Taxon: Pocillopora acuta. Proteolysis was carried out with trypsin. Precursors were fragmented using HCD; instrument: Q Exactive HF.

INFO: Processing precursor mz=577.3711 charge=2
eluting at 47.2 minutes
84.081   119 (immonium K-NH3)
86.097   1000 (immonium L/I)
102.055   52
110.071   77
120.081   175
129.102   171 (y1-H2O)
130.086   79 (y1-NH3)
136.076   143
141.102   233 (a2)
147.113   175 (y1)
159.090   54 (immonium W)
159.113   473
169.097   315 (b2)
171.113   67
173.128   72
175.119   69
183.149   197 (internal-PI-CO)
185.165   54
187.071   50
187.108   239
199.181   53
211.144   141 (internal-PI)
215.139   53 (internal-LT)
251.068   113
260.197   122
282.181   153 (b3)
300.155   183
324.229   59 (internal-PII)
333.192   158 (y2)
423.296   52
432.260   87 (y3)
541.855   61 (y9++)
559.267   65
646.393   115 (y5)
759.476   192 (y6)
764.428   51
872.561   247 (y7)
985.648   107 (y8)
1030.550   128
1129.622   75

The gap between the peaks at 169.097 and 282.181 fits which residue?
The observed gap, 113.084, agrees with the residue mass of leucine or isoleucine (L/I), 113.084.

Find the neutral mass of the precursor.
The neutral mass is 1152.728 Da, from (m/z − 1.00728) × 2.

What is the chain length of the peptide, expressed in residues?
Number of residues: 10.

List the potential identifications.
APIILTIVWK
Reliability: 0.99
Alternatives: none in contention

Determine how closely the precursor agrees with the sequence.
The m/z should be 577.3708 in theory, so the error is +0.5 ppm.

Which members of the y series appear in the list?
y1, y2, y3, y5, y6, y7, y8 and y9.

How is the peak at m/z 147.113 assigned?
The peak at m/z 147.113 is y1: the last residue (K), charge 1+.